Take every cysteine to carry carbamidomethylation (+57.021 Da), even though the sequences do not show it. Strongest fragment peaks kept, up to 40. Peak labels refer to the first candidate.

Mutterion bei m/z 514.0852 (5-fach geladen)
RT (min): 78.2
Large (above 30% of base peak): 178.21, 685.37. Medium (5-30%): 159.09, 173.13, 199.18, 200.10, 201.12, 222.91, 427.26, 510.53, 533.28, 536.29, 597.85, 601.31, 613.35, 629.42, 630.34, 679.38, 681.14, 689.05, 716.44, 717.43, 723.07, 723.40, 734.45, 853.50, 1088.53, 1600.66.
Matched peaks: 629.42 y4, 716.44 y5 +S, 853.50 y6 +H, 427.26 y6 2+, 597.85 y9 2+ +DIL, 685.37 y17 3+, 723.07 y18 3+ +L, 200.10 b2 +AQ, 723.40 y18 3+ isotope
Hits:
1) AQSLLSTDREASIDILHSIVK(gg)R: 0.90
PTMs: a diglycine remnant of ubiquitin on K21 | Formula: C109H188N34O37 | Share of listed intensity explained: 35% | Bond coverage: 7 of 21 | From protein: 26S proteasome non-ATPase regulatory subunit 11 (PSMD11, O00231) | Protein positions: 12-33 | Organism: Homo sapiens

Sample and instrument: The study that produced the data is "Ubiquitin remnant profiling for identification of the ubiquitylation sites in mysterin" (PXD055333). The sample analysed here came from Homo sapiens. Experimental condition: strain: HEK293T; material: cells; genotype: mysterin RING finger mutant (H4014N) overexpression; extract: K-ε-GG ubiquitin remnant peptide enrichment. Cleavage enzyme: trypsin. Instrument used: Orbitrap Fusion Lumos. Fragmentation used: HCD.